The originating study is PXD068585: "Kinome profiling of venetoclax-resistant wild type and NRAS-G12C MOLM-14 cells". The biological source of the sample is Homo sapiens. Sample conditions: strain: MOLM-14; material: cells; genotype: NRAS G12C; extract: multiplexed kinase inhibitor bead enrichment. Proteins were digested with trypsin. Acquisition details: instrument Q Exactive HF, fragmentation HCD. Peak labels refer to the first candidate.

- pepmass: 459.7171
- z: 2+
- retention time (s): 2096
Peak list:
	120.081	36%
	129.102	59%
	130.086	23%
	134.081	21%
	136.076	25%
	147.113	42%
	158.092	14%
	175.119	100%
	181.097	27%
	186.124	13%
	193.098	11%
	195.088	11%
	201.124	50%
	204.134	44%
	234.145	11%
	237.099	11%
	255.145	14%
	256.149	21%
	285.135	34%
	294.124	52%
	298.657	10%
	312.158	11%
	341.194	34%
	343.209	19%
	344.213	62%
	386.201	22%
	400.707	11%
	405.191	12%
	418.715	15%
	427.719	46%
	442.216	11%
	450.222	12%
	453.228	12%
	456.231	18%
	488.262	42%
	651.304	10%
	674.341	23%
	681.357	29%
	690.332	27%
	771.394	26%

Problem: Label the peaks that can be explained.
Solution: {"147.113": "y1 +K", "204.134": "y2 +G", "341.194": "y3 +H", "488.262": "y4 +F", "674.341": "y5 +W", "771.394": "y6 +P", "386.201": "y6 2+", "129.102": "y1-H2O", "130.086": "y1-NH3", "186.124": "y2-H2O", "181.097": "b2-CH4SO", "651.304": "b5-CH4SO", "427.719": "precursor-CH4SO 2+", "120.081": "immonium F"}

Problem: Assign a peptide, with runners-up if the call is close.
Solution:
1. M[Oxidation]PWFHGK - 99%

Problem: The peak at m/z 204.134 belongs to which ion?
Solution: Ion y2 is the peak at m/z 204.134: the last 2 residues (GK), charge 1+.

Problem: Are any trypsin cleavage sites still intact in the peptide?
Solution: Count: 0.